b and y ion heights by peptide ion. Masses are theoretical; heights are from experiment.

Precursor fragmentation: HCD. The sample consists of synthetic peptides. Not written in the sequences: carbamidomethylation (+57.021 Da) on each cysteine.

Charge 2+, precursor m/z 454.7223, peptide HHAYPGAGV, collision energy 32
118.09(55) [y1]
175.11(100) [y2]
246.14(9) [y3]
255.12(4) [b4(2+)]
275.13(78) [b2]
303.17(5) [y4]
303.64(5) [b5(2+)]
332.15(28) [b6(2+)]
346.16(38) [b3]
367.67(7) [b7(2+)]
396.18(2) [b8(2+)]
400.22(39) [y5]
509.23(98) [b4]
563.28(3) [y6]
606.28(2) [b5]
663.30(69) [b6]
734.34(24) [b7]
791.36(27) [b8]

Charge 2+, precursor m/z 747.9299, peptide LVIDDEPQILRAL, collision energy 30
132.10(5) [y1]
203.14(3) [y2]
213.16(77) [b2]
326.24(5) [b3]
359.24(27) [y3]
405.76(15) [y7(2+)]
441.27(4) [b4]
472.32(22) [y4]
556.30(4) [b5]
585.41(10) [y5]
641.85(5) [y11(2+)]
682.38(2) [b12(2+)]
685.34(4) [b6]
691.39(5) [y12(2+)]
713.47(5) [y6]
810.52(100) [y7]
910.45(1) [b8]
939.56(22) [y8]
1023.54(3) [b9]
1054.59(23) [y9]
1169.62(50) [y10]
1282.70(55) [y11]
1381.77(2) [y12]

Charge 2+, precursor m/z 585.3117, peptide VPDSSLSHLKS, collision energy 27
106.05(4) [y1]
197.13(5) [b2]
234.14(8) [y2]
312.16(3) [b3]
347.23(2) [y3]
399.19(2) [b4]
412.20(2) [b8(2+)]
429.74(1) [y8(2+)]
468.74(2) [b9(2+)]
484.29(2) [y4]
487.25(3) [y9(2+)]
532.79(19) [b10(2+)]
535.78(100) [y10(2+)]
571.32(4) [y5]
684.40(2) [y6]
771.44(3) [y7]
823.39(3) [b8]
858.47(7) [y8]
936.48(8) [b9]
973.49(17) [y9]
1070.55(11) [y10]

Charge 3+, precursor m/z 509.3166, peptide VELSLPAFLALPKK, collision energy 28
147.11(8) [y1]
229.12(67) [b2]
275.21(2) [y2]
335.24(3) [y6(2+)]
342.20(6) [b3]
372.26(23) [y3]
408.77(4) [y7(2+)]
429.23(5) [b4]
485.34(10) [y4]
492.82(100) [y9(2+)]
549.36(20) [y10(2+)]
556.38(21) [y5]
592.87(18) [y11(2+)]
649.42(45) [y12(2+)]
669.47(13) [y6]
710.41(8) [b7]
713.94(8) [y13(2+)]
816.53(16) [y7]
857.48(4) [b8]
887.57(9) [y8]
984.62(71) [y9]
1184.74(2) [y11]

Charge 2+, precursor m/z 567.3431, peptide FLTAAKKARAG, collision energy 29
261.16(32) [b2]
303.18(4) [y3]
351.22(6) [y7(2+)]
362.21(16) [b3]
374.21(14) [y4]
386.74(14) [y8(2+)]
433.24(6) [b4]
437.27(100) [y9(2+)]
493.81(27) [y10(2+)]
494.31(23) [b9(2+)]
502.31(31) [y5]
504.28(6) [b5]
529.83(4) [b10(2+)]
630.40(25) [y6]
701.44(33) [y7]
772.48(27) [y8]
873.53(54) [y9]

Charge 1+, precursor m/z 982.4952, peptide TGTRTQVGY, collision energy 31
159.08(5) [b2]
239.10(10) [y2]
260.12(5) [b3]
338.17(11) [y3]
416.23(100) [b4]
466.23(12) [y4]
517.27(60) [b5]
645.33(33) [b6]
723.38(16) [y6]
744.40(28) [b7]
801.42(39) [b8]
824.43(14) [y7]
881.45(14) [y8]

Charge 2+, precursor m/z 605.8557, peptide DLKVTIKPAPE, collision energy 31
148.06(3) [y1]
229.12(5) [b2]
245.11(100) [y2]
316.15(4) [y3]
357.21(14) [b3]
413.20(36) [y4]
448.28(2) [b8(2+)]
456.28(38) [b4]
483.80(4) [b9(2+)]
491.80(53) [y9(2+)]
532.33(2) [b10(2+)]
541.30(18) [y5]
548.34(19) [y10(2+)]
557.33(8) [b5]
654.38(11) [y6]
670.41(8) [b6]
755.43(53) [y7]
798.51(4) [b7]
854.50(47) [y8]
966.60(18) [b9]
982.59(6) [y9]

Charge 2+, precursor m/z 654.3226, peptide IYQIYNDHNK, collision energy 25
147.11(8) [y1]
261.16(15) [y2]
277.15(43) [b2]
398.21(16) [y3]
405.21(78) [b3]
513.24(5) [y4]
516.25(53) [y8(2+)]
518.30(12) [b4]
597.78(69) [y9(2+)]
627.28(23) [y5]
790.35(100) [y6]
903.43(83) [y7]
910.43(3) [b7]
1031.49(64) [y8]
1047.49(6) [b8]
1161.53(5) [b9]
1194.55(18) [y9]

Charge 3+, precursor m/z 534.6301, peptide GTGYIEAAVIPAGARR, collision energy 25
159.08(10) [b2]
216.10(1) [b3]
314.19(4) [y6(2+)]
370.73(4) [y7(2+)]
379.16(9) [b4]
420.26(7) [y8(2+)]
455.78(17) [y9(2+)]
491.30(35) [y10(2+)]
492.25(5) [b5]
555.82(100) [y11(2+)]
612.36(100) [y12(2+)]
621.29(1) [b6]
627.37(5) [y6]
693.90(17) [y13(2+)]
722.41(81) [y14(2+)]

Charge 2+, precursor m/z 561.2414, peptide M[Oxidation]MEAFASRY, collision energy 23
182.08(8) [y1]
279.08(81) [b2]
338.18(7) [y2]
408.13(70) [b3]
425.21(29) [y3]
470.70(34) [b8(2+)]
479.16(40) [b4]
496.25(67) [y4]
626.23(15) [b5]
643.32(79) [y5]
697.27(7) [b6]
714.36(100) [y6]
784.30(2) [b7]
843.40(97) [y7]
940.40(2) [b8]
974.44(13) [y8]

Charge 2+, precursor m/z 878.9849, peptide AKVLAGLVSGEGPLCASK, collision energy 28
147.11(4) [y1]
200.14(32) [b2]
234.14(13) [y2]
299.21(27) [b3]
305.18(13) [y3]
412.29(30) [b4]
465.21(18) [y4]
483.33(35) [b5]
540.35(14) [b6]
578.30(1) [y5]
653.43(40) [b7]
675.35(13) [y6]
729.88(3) [y15(2+)]
732.37(37) [y7]
752.50(47) [b8]
779.42(4) [y16(2+)]
805.93(2) [b17(2+)]
839.53(20) [b9]
843.47(6) [y17(2+)]
861.41(11) [y8]
896.56(5) [b10]
918.43(43) [y9]
1005.47(100) [y10]
1025.60(13) [b11]
1082.62(7) [b12]
1104.54(62) [y11]
1217.62(17) [y12]
1274.64(69) [y13]
1292.76(7) [b14]
1345.68(45) [y14]
1452.79(4) [b15]
1458.76(24) [y15]
1523.83(3) [b16]
1557.83(8) [y16]

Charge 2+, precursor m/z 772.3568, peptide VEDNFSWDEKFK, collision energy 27
147.11(19) [y1]
229.12(59) [b2]
294.18(33) [y2]
344.15(22) [b3]
422.28(19) [y3]
458.19(20) [b4]
543.77(5) [y8(2+)]
551.32(28) [y4]
600.79(24) [y9(2+)]
605.26(23) [b5]
658.30(72) [y10(2+)]
666.35(30) [y5]
692.29(5) [b6]
722.82(51) [y11(2+)]
852.43(36) [y6]
878.37(2) [b7]
939.46(100) [y7]
993.39(5) [b8]
1086.53(33) [y8]
1122.44(3) [b9]
1200.57(19) [y9]
1250.53(3) [b10]
1315.60(57) [y10]
1397.60(9) [b11]
1444.64(8) [y11]